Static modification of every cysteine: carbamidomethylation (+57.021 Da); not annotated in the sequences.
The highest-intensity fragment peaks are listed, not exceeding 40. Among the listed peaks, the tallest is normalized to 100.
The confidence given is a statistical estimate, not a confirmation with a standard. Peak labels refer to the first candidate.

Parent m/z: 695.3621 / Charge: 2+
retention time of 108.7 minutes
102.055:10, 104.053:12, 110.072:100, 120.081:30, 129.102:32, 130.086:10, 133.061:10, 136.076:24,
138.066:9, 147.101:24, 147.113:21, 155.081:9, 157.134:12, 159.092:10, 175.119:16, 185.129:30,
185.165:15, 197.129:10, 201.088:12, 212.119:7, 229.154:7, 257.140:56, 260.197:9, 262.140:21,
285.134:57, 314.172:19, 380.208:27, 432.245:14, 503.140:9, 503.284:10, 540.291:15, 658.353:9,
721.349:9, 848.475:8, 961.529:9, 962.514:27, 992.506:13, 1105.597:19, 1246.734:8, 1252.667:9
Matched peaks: 147.113 (y1 +K), 262.140 (y2 +D), 432.245 (y4 +GI), 503.284 (y5 +A), 721.349 (y7 +SM), 992.506 (y10 +SAL), 1105.597 (y11 +L), 1252.667 (y12 +F), 285.134 (b2 +HF), 129.102 (y1-H2O), 130.086 (y1-NH3), 380.208 (b3-H2O), 257.140 (a2), 157.134 (internal-AL-CO), 185.129 (internal-AL), 104.053 (Imm-M), 110.072 (Imm-H), 120.081 (Imm-F)
Suggested sequence: HFLSALSMAGIDK, probability 99%
Formula: C62H100N16O18S | Precursor error: -1.9 ppm | Bond coverage: 8 of 12 | Protein match: Uncharacterized protein (CHLRE_02g142126v5, A8JDK1) | Protein positions: 44-56 | Species: Chlamydomonas reinhardtii | Measured neutral mass: 1388.710 Da | Order taken from the database: S4-L6, S7-M8, G10-I11

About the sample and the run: The sample analysed here came from Chlamydomonas reinhardtii. Conditions of this sample: strain: 21gr (CC-1690, mt+); genotype: wild type; material: cilia. Digested with trypsin. The peptide ions were fragmented by HCD; the mass spectrometer was Q Exactive HF.